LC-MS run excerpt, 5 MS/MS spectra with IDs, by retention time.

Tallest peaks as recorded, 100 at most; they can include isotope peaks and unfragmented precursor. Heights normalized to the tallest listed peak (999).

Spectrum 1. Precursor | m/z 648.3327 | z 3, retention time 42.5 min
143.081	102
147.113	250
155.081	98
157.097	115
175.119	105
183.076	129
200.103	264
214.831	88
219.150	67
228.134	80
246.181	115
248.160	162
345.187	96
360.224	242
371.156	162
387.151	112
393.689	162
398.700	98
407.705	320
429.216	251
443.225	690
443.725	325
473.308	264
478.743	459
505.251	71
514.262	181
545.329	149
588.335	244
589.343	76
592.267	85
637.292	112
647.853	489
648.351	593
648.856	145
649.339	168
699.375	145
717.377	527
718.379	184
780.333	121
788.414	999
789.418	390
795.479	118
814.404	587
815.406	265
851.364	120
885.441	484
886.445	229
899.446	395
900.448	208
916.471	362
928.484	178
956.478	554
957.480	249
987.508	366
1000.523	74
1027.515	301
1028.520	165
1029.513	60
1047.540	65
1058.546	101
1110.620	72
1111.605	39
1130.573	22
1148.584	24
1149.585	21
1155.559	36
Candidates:
1. STRVPGTDAAAQAEDLNVK	confident
Modifications: none | Formula: C80H135N25O31 | Monoisotopic mass: 1941.9756 Da | Mass error: +0.4 ppm | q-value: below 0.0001 | Source protein: Mitotic deacetylase associated SANT domain protein (Mideas, E9Q2I4) | Taxon: Mus musculus
Explained peaks: 788.414 = y7 | 443.225 = b9(2+) | 814.404 = b8 | 956.478 = b10 | 717.377 = y6 | 885.441 = b9 | 478.743 = b10(2+) | 899.446 = y8-NH3 | 789.418 = y7 13C | 987.508 = y9 | 916.471 = y8 | 443.725 = b9(2+) 13C | 407.705 = b8(2+) | 1027.515 = b11 | 815.406 = b8 13C | 200.103 = internal-AQ | 473.308 = y4 | 147.113 = y1 | 957.480 = b10 13C | 588.335 = y5 | 360.224 = y3 | 886.445 = b9 13C | 900.448 = y8-NH3 13C | 718.379 = y6 13C | 514.262 = b11(2+) | 928.484 = y18(2+) | 1028.520 = b11 13C | 371.156 = internal-PGTD | 699.375 = b7 | 246.181 = y2 | 143.081 = internal-AA | 1058.546 = y10 | 155.081 = internal-PG | 398.700 = b8-H2O(2+) | 345.187 = b3 | 228.134 = internal-LN | 589.343 = y5 13C | 505.251 = b11-H2O(2+)

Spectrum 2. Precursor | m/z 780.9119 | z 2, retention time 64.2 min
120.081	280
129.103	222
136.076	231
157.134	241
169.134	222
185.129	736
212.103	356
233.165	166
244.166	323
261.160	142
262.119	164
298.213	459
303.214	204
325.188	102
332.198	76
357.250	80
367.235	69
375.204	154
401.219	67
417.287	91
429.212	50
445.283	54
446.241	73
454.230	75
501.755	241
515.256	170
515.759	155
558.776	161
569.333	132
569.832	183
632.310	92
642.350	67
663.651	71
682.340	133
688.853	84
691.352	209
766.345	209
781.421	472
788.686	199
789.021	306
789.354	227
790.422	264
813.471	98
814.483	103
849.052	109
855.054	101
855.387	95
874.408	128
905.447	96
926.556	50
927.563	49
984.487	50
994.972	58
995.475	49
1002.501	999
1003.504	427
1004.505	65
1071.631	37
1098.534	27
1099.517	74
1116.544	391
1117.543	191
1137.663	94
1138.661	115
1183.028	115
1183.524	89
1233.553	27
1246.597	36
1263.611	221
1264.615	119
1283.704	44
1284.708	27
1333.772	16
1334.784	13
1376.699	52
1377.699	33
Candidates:
1. LALFNPDVSWDRK	confident
Modifications: none | Formula: C72H109N19O20 | Monoisotopic mass: 1559.8096 Da | Mass error: -0.2 ppm | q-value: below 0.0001 | Source protein: Cytochrome c oxidase subunit NDUFA4 (Ndufa4, Q62425) | Taxon: Mus musculus
Explained peaks: 1002.501 = y8 | 185.129 = b2 | 298.213 = b3 | 1003.504 = y8 13C | 1116.544 = y9 | 212.103 = internal-NP | 120.081 = imm F | 790.422 = y6 | 501.755 = y8(2+) | 157.134 = a2 | 129.103 = y1-H2O | 1263.611 = y10 | 691.352 = y5 | 303.214 = y2 | 1117.543 = y9 13C | 233.165 = internal-LF-CO | 262.119 = internal-FN | 558.776 = y9(2+) | 375.204 = internal-LFN | 261.160 = internal-LF | 1264.615 = y10 13C | 905.447 = y7 | 632.310 = y10(2+) | 417.287 = a4 | 688.853 = y11(2+) | 332.198 = internal-ALF | 1099.517 = y9-NH3 | 446.241 = internal-ALFN | 401.219 = y3-NH3 | 1004.505 = y8 13C2 | 445.283 = b4 | 1376.699 = y11 | 984.487 = y8-H2O | 1246.597 = y10-NH3 | 1377.699 = y11 13C | 1098.534 = y9-H2O

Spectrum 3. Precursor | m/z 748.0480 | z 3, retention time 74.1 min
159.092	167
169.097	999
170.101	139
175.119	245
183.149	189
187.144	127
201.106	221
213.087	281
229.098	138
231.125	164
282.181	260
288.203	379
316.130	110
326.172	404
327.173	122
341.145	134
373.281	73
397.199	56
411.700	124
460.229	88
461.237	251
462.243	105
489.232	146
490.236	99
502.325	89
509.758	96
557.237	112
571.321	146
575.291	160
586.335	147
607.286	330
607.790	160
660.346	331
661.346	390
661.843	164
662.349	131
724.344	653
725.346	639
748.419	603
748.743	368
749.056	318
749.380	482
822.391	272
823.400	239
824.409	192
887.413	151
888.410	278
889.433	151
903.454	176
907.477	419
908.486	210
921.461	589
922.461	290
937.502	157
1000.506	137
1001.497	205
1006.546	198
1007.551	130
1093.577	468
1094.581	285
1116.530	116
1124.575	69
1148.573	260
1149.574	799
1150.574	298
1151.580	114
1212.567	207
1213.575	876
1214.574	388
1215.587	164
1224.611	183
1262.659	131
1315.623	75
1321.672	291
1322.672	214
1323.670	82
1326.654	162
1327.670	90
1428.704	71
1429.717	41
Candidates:
1. KHPNEICVPMSVEFEELLK	fairly confident
Modifications: none | Formula: C100H160N24O30S2 | Monoisotopic mass: 2241.1174 Da | Mass error: +2.1 ppm | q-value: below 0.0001 | Source protein: Splicing factor 3A subunit 3 (Sf3a3, Q9D554) | Taxon: Mus musculus
Explained peaks: 724.344 = b13-NH3(2+) | 921.461 = b8 | 1093.577 = y9 | 907.477 = y7 | 661.346 = y11(2+) | 1321.672 = y11 | 922.461 = b8 13C | 1094.581 = y9 13C | 822.391 = b7 | 461.237 = b8(2+) | 823.400 = b7 13C | 1322.672 = y11 13C | 908.486 = y7 13C | 1001.497 = b9-NH3 | 1006.546 = y8 | 824.409 = b7 13C2 | 1224.611 = y10 | 903.454 = b8-H2O | 661.843 = y11(2+) 13C | 1000.506 = b9-H2O | 341.145 = internal-PNE | 662.349 = y11(2+) 13C2 | 1007.551 = y8 13C | 187.144 = y3(2+) | 411.700 = b7(2+) | 557.237 = internal-PNEIC | 509.758 = b9(2+) | 502.325 = y4 | 460.229 = b4-NH3 | 1323.670 = y11 13C2 | 373.281 = y3

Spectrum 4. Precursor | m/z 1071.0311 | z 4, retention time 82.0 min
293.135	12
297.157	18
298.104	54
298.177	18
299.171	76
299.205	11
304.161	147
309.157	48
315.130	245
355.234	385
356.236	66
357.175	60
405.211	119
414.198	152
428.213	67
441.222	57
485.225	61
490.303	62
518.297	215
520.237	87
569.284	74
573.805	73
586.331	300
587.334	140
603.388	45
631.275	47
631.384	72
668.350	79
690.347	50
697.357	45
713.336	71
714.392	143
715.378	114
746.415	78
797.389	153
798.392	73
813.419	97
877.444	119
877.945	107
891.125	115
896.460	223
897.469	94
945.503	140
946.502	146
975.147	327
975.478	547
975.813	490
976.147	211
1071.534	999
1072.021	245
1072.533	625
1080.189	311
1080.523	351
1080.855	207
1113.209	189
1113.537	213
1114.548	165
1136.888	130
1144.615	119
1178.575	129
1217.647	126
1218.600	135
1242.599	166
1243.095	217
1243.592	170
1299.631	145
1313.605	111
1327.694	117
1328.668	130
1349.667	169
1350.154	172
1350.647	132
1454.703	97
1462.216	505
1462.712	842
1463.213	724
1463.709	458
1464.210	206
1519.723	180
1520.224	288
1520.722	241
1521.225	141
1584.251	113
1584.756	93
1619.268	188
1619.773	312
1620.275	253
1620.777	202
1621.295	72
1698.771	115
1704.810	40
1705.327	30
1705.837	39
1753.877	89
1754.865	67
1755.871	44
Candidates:
1. LLQYLDQAVAQDPQTLEQNIMDKNYMAHLVEVQHER	confident
Modifications: none | Formula: C186H294N52O60S2 | Monoisotopic mass: 4280.0994 Da | Mass error: -1.0 ppm | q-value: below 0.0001
Explained peaks: 1462.712 = y24(2+) 13C | 1463.213 = y24(2+) 13C2 | 975.478 = y24(3+) 13C | 1462.216 = y24(2+) | 975.813 = y24(3+) 13C2 | 1463.709 = y24(2+) 13C3 | 355.234 = b3 | 975.147 = y24(3+) | 1619.773 = y27(2+) 13C | 1520.224 = y25(2+) 13C | 1620.275 = y27(2+) 13C2 | 315.130 = internal-DQA | 1520.722 = y25(2+) 13C2 | 896.460 = y7 | 1243.095 = y20(2+) 13C | 518.297 = b4 | 976.147 = y24(3+) 13C3 | 1620.777 = y27(2+) 13C3 | 1619.268 = y27(2+) | 1519.723 = y25(2+) | 1243.592 = y20(2+) 13C2 | 1349.667 = y22(2+) | 1242.599 = y20(2+) | 797.389 = y6 | 414.198 = internal-DQAV | 304.161 = y2 | 946.502 = b8 13C | 1521.225 = y25(2+) 13C3 | 945.503 = b8 | 1328.668 = b23(2+) | 1217.647 = y10 | 877.444 = y14(2+) | 405.211 = internal-LQY | 877.945 = y14(2+) 13C | 897.469 = y7 13C | 1753.877 = y14 | 668.350 = y5 | 746.415 = b6 | 299.171 = internal-QAV | 569.284 = y4 | 573.805 = y9(2+) | 798.392 = y6 13C | 631.384 = b5 | 428.213 = internal-LDQA | 356.236 = b3 13C | 490.303 = a4 | 357.175 = internal-LDQ | 441.222 = y3 | 603.388 = a5 | 697.357 = internal-PQTLEQ

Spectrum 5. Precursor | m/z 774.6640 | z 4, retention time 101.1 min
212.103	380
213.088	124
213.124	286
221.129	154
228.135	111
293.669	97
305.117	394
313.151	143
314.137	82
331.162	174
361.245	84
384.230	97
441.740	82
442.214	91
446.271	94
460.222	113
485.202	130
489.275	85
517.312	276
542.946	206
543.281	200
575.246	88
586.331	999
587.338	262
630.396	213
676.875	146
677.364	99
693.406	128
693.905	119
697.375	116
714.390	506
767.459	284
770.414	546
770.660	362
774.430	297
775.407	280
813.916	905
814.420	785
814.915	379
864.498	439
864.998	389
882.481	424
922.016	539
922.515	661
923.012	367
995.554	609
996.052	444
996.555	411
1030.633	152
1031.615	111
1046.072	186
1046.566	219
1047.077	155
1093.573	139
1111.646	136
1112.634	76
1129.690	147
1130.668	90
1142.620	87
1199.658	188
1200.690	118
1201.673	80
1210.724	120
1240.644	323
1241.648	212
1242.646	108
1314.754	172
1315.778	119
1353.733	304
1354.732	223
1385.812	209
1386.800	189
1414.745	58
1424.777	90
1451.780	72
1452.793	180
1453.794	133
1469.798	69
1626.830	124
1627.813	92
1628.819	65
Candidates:
1. QMELEIRPLFLVPDTNGFIDHLASLAR	fairly confident
Modifications: none | Formula: C140H223N37O40S | Monoisotopic mass: 3094.6274 Da | Mass error: -0.2 ppm | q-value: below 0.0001 | Source protein: Telomerase-binding protein EST1A (Smg6, P61406) | Taxon: Mus musculus
Explained peaks: 813.916 = y15(2+) | 814.420 = y15(2+) 13C | 995.554 = y9 | 770.414 = precursor-NH3(4+) | 882.481 = y8 | 996.555 = y9 13C | 814.915 = y15(2+) 13C2 | 770.660 = precursor-NH3(4+) 13C | 1240.644 = b10-NH3 | 1353.733 = b11-NH3 | 767.459 = y7 | 517.312 = y5 | 1354.732 = b11-NH3 13C | 630.396 = y6 | 1241.648 = b10-NH3 13C | 542.946 = y15(3+) | 543.281 = y15(3+) 13C | 1199.658 = y11 | 1452.793 = b12-NH3 | 676.875 = b11-H2O(2+) | 1093.573 = b9-NH3 | 1453.794 = b12-NH3 13C | 485.202 = b4-NH3 | 213.088 = internal-PD | 1626.830 = y15 | 1242.646 = b10-NH3 13C2 | 677.364 = b11-NH3(2+) | 384.230 = y7(2+) | 446.271 = y4 | 442.214 = b7-NH3(2+) | 1142.620 = y10 | 489.275 = y9-H2O(2+) | 441.740 = y8(2+) | 314.137 = internal-PDT | 1469.798 = b12 | 1414.745 = y13

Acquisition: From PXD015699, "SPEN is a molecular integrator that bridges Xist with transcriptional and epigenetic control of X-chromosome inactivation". Biological source: Mus musculus. Recorded for this sample: material: nuclear extract; extract: GFP-trap immunoprecipitate. The peptides result from digestion with trypsin. Peptides were fragmented with HCD and the spectra were recorded on Q Exactive HF-X.